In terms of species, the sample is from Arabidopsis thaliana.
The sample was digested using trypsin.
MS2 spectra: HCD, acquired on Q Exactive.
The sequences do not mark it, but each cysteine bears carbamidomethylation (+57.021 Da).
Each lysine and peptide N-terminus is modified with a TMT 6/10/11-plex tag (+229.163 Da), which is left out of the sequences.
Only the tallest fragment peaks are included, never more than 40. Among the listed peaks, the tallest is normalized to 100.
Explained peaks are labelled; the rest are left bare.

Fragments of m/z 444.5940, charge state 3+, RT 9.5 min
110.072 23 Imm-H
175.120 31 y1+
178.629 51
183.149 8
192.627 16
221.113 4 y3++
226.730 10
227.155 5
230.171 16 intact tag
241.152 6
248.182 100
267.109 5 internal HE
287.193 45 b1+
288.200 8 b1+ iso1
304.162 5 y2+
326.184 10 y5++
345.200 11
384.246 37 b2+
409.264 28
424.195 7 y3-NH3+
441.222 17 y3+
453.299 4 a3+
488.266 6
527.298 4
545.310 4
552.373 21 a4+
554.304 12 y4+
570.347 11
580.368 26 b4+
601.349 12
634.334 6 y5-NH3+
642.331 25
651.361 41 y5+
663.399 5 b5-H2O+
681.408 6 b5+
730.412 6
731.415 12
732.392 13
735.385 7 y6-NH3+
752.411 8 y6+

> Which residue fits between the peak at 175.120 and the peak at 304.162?
For a gap of 129.042, the match is glutamate (E), with residue mass 129.043.

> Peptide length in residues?
It contains 10 residues.

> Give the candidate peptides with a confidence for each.
GPPVTPLHER (0.90)

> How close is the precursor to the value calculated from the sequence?
Taking 444.5926 as the calculated m/z, the error equals +3.1 ppm.

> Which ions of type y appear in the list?
y1, y2, y3, y4, y5 and y6.